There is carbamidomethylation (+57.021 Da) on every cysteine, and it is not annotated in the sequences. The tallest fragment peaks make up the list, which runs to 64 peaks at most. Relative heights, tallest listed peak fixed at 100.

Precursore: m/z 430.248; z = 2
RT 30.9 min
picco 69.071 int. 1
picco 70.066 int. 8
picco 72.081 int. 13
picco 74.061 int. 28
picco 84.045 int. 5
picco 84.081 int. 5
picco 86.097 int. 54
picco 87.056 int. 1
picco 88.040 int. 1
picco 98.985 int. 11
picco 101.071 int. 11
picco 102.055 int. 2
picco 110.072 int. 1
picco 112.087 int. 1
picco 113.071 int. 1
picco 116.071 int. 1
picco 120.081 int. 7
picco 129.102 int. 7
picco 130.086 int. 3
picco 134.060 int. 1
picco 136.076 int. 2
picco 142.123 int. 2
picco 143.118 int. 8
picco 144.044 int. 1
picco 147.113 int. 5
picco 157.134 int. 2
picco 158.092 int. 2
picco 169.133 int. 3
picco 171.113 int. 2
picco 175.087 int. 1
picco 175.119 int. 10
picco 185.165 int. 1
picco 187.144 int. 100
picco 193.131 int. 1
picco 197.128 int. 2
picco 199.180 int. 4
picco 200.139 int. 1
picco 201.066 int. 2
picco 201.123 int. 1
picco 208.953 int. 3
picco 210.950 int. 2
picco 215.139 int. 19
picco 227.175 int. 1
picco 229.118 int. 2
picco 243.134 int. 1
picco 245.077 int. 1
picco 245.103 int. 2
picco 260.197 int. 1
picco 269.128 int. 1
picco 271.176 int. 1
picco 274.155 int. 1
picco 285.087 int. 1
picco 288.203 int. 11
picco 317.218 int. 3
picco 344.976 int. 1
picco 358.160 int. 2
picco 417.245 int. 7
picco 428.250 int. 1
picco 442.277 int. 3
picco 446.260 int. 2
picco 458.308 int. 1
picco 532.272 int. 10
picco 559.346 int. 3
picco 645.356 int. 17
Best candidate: TIIDELR (about even) or TLIDELR (about even)
The I/L forms fit the peaks equally well.
Measured neutral mass: 858.481 Da
Fragment annotation (best match):
picco 69.071 int. 1 [unassigned]
picco 70.066 int. 8 [unassigned]
picco 72.081 int. 13 [unassigned]
picco 74.061 int. 28 [a1]
picco 84.045 int. 5 [immonium E-H2O]
picco 84.081 int. 5 [unassigned]
picco 86.097 int. 54 [immonium L/I]
picco 87.056 int. 1 [unassigned]
picco 88.040 int. 1 [immonium D]
picco 98.985 int. 11 [unassigned]
picco 101.071 int. 11 [unassigned]
picco 102.055 int. 2 [immonium E]
picco 110.072 int. 1 [unassigned]
picco 112.087 int. 1 [immonium R-NH3]
picco 113.071 int. 1 [unassigned]
picco 116.071 int. 1 [unassigned]
picco 120.081 int. 7 [unassigned]
picco 129.102 int. 7 [unassigned]
picco 130.086 int. 3 [unassigned]
picco 134.060 int. 1 [unassigned]
picco 136.076 int. 2 [unassigned]
picco 142.123 int. 2 [unassigned]
picco 143.118 int. 8 [unassigned]
picco 144.044 int. 1 [unassigned]
picco 147.113 int. 5 [unassigned]
picco 157.134 int. 2 [unassigned]
picco 158.092 int. 2 [y1-NH3]
picco 169.133 int. 3 [unassigned]
picco 171.113 int. 2 [unassigned]
picco 175.087 int. 1 [unassigned]
picco 175.119 int. 10 [y1]
picco 185.165 int. 1 [unassigned]
picco 187.144 int. 100 [a2]
picco 193.131 int. 1 [unassigned]
picco 197.128 int. 2 [b2-H2O]
picco 199.180 int. 4 [int(II-CO)]
picco 200.139 int. 1 [unassigned]
picco 201.066 int. 2 [unassigned]
picco 201.123 int. 1 [int(ID-CO)]
picco 208.953 int. 3 [unassigned]
picco 210.950 int. 2 [unassigned]
picco 215.139 int. 19 [b2]
picco 227.175 int. 1 [int(II)]
picco 229.118 int. 2 [int(ID)]
picco 243.134 int. 1 [int(EL)]
picco 245.077 int. 1 [int(DE)]
picco 245.103 int. 2 [unassigned]
picco 260.197 int. 1 [unassigned]
picco 269.128 int. 1 [unassigned]
picco 271.176 int. 1 [y2-NH3]
picco 274.155 int. 1 [unassigned]
picco 285.087 int. 1 [unassigned]
picco 288.203 int. 11 [y2]
picco 317.218 int. 3 [unassigned]
picco 344.976 int. 1 [unassigned]
picco 358.160 int. 2 [int(IDE)]
picco 417.245 int. 7 [y3]
picco 428.250 int. 1 [unassigned]
picco 442.277 int. 3 [unassigned]
picco 446.260 int. 2 [unassigned]
picco 458.308 int. 1 [unassigned]
picco 532.272 int. 10 [y4]
picco 559.346 int. 3 [unassigned]
picco 645.356 int. 17 [y5]

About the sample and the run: The sample comes from Aliivibrio salmonicida LFI1238. Recorded for this sample: strain: LFI1238; medium: minimal medium with 1% beta-chitin as sole carbon source; time: mid-exponential phase. The digest was prepared with trypsin. These are HCD spectra acquired on Q Exactive.